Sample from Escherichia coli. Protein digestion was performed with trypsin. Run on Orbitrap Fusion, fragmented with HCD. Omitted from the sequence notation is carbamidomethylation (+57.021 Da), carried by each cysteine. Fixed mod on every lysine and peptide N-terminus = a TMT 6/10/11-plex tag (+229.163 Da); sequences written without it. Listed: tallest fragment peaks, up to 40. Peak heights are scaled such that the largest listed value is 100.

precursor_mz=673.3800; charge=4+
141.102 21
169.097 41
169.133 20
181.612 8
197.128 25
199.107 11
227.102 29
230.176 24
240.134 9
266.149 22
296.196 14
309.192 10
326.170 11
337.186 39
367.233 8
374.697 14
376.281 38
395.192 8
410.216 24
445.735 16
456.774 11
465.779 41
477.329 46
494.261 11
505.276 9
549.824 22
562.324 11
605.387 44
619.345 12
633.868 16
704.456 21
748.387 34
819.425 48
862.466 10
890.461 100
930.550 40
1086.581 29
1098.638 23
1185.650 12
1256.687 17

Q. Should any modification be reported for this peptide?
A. Modifications to report: none.

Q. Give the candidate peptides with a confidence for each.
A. FGQGEAAPVVAPAPAPAPEVQTK, almost certain

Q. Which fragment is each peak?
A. 376.281 is y1; 477.329 is y2; 605.387 is y3; 704.456 is y4; 930.550 is y6; 465.779 is y6^2+; 1098.638 is y8; 549.824 is y8^2+; 633.868 is y10^2+; 562.324 is b3; 619.345 is b4; 748.387 is b5; 819.425 is b6; 890.461 is b7; 1086.581 is b9; 1185.650 is b10; 1256.687 is b11; 456.774 is y6-H2O^2+; 862.466 is a7; 141.102 is AP-CO internal; 169.097 is AP internal; 169.133 is PV-CO internal; 197.128 is PV internal; 199.107 is PE-CO internal; 227.102 is PE internal; 240.134 is AAP internal; 266.149 is PAP internal; 296.196 is PVV internal; 326.170 is PEV internal; 337.186 is APAP internal; 367.233 is APVV internal; 395.192 is PAPE internal; 494.261 is PAPEV internal; 505.276 is PAPAPA internal

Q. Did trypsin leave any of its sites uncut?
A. Zero.

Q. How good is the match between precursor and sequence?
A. Computed m/z 673.3784, giving +2.4 ppm error.